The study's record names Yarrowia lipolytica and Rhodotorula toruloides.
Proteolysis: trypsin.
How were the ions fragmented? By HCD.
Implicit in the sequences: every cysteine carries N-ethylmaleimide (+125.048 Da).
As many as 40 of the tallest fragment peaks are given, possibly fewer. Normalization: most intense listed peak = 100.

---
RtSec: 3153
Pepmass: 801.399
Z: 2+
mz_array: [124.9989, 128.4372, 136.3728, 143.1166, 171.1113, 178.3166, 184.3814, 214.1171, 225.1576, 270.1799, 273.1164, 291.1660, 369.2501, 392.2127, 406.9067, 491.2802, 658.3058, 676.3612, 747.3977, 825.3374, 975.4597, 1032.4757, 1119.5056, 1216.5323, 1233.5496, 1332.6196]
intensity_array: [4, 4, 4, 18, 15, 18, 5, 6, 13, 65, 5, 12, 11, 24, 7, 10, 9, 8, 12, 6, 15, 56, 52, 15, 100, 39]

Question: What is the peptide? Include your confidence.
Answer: GLVVNSGCANAVTGSK (prob. 99%)

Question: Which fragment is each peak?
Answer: y(12) 1233.5496 | b(3) 270.1799 | y(10) 1032.4757 | y(11) 1119.5056 | y(13) 1332.6196 | y(4) 392.2127 | a(2) 143.1166 | y(12)-17 1216.5323 | y(9) 975.4597 | b(2) 171.1113 | y(3) 291.1660 | y(8) 747.3977 | b(4) 369.2501 | y(5) 491.2802 | y(13)-17^2+ 658.3058 | y(7) 676.3612 | internal-VN 214.1171

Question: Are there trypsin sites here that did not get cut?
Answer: Missed sites: 0.

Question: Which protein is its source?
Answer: Arginine biosynthesis bifunctional protein ArgJ, mitochondrial (FGENESH: predicted gene_8.449, A0A0K3CIE7, Rhodotorula toruloides), residues 145 to 160 (not unique: other genes encoding it, 2).

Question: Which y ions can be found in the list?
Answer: y3, y4, y5, y7, y8, y9, y10, y11, y12 and y13.

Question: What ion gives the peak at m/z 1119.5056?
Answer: m/z 1119.5056: y(11), the last 11 residues (SGCANAVTGSK), charge 1+.